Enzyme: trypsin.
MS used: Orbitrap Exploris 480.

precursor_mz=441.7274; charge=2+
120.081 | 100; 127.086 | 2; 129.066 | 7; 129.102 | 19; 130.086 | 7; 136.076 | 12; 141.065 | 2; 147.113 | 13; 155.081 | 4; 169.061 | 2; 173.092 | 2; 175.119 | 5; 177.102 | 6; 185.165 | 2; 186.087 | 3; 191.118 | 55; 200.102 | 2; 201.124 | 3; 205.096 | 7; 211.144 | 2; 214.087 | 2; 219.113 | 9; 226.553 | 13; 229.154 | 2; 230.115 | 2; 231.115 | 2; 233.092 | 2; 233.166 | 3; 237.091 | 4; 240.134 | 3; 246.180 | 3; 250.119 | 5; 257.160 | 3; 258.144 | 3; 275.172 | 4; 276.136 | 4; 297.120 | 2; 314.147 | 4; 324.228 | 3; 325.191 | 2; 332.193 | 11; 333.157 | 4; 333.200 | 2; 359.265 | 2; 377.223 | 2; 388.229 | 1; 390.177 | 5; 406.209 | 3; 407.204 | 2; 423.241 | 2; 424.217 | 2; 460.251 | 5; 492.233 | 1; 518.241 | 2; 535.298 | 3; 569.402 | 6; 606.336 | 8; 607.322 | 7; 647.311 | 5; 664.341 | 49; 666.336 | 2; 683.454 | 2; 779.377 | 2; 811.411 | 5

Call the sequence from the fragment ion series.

From precursor m/z 441.7274 and charge 2+, the neutral mass comes to 881.440 Da.

y ions, from the C-terminus, starting at water plus a proton (19.018):
y1 147.113: +128.095 = K
y2 275.172: +128.059 = Q
y3 332.193: +57.021 = G
y4 460.251: +128.058 = Q
y5 607.322: +147.071 = F
y6 664.341: +57.019 = G
y7 811.411: +147.070 = F
Going from the last y ion to the whole peptide (MH+): 71.04 = A

Reading the b ions from the N-terminus, with a proton (1.007) as the start:
b2 219.113: +218.106 = a mass that would fit A + F
b3 276.136: +57.023 = G

Peptide match AFGFQGQK; calc. mass 881.440 Da.

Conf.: almost certain
Peak annotations:
120.08: imm. F
191.12: a2
664.34: y6
129.10: y1-H2O
147.11: y1
332.19: y3
219.11: b2
607.32: y5
130.09: y1-NH3
205.10: internal FG
177.10: internal FG-CO
460.25: y4
647.31: y6-NH3
811.41: y7
390.18: internal GFQG
276.14: b3
333.16: internal GFQ
314.15: internal QGQ
275.17: y2
186.09: internal QG
258.14: y2-NH3
406.21: y7(2+)
257.16: y2-H2O